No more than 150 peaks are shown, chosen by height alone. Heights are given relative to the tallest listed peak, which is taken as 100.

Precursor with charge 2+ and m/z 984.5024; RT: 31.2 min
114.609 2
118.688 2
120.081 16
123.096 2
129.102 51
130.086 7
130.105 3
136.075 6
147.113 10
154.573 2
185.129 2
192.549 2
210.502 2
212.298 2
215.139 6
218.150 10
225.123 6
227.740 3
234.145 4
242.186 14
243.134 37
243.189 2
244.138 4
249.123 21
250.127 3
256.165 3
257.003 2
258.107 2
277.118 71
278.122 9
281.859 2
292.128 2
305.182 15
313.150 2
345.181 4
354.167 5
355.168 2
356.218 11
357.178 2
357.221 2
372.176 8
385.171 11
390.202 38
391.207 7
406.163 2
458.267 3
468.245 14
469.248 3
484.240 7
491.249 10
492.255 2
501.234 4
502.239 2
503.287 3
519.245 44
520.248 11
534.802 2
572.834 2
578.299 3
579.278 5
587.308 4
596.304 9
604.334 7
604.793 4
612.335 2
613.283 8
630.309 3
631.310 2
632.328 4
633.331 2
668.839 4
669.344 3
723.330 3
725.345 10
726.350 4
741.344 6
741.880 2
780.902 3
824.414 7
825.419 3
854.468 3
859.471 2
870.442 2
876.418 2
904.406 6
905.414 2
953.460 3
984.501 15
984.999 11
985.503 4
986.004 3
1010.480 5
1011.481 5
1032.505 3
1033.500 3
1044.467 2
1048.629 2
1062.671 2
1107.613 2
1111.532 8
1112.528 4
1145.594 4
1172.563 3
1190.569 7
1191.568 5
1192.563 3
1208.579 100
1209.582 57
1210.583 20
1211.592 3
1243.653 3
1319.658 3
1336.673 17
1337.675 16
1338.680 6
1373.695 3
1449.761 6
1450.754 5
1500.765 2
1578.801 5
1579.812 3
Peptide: FELELKPTGEVEQYSAK
Match confidence: secure, 99%
Mods: none | Monoisotopic mass: 1966.9888 Da | Error: +0.7 ppm | Explained intensity: 89% | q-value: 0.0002 | Measured neutral mass: 1966.990 Da | Order not shown by the fragments: F1-E2
Ion assignments: y1 = 147.113, y2 = 218.150, y3 = 305.182, y4 = 468.245, y5 = 596.304, y6 = 725.345, y7 = 824.414, y8 = 953.460, y9 = 1010.480, y10 = 1111.532, y11 = 1208.579, y11^2 = 604.793, y12 = 1336.673, y12^2 = 668.839, y13 = 1449.761, y14 = 1578.801, b2 = 277.118, b3 = 390.202, b4 = 519.245, b5 = 632.328, b11 = 1243.653, b13 = 1500.765, y1-H2O = 129.102, y1-NH3 = 130.086, y5-H2O = 578.299, y5-NH3 = 579.278, y11-H2O = 1190.569, y12-NH3 = 1319.658, y14-H2O^2 = 780.902, b4-H2O = 501.234, b13-H2O^2 = 741.880, a2 = 249.123, a4 = 491.249, a5 = 604.334, p^2 = 984.501, int(EL-CO) = 215.139, int(EL-H2O) = 225.123, int(LK) = 242.186, int(EL) = 243.134, int(EQ) = 258.107, int(QY) = 292.128, int(ELE-H2O) = 354.167, int(LEL) = 356.218, int(VEQ) = 357.178, int(ELE) = 372.176, int(PTGE) = 385.171, int(PTGEV) = 484.240, int(PTGEVE) = 613.283, imm F = 120.081, imm Y = 136.075, y1-H2O+i = 130.105, int(LK)+i = 243.189, int(EL)+i = 244.138, a2+i = 250.127, b2+i = 278.122, int(ELE-H2O)+i = 355.168, int(LEL)+i = 357.221, b3+i = 391.207, y4+i = 469.248, a4+i = 492.255, b4-H2O+i = 502.239, b4+i = 520.248, b5+i = 633.331, y12^2+i = 669.344, y6+i = 726.350, y7+i = 825.419, p^2+i = 984.999, p^2+2i = 985.503, p^2+3i = 986.004, y9+i = 1011.481, y10+i = 1112.528, y11-H2O+i = 1191.568, y11-H2O+2i = 1192.563, y11+i = 1209.582, y11+2i = 1210.583, y11+3i = 1211.592, y12+i = 1337.675, y12+2i = 1338.680, y13+i = 1450.754, y14+i = 1579.812

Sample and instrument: Protease used: trypsin. Instrument | Q Exactive.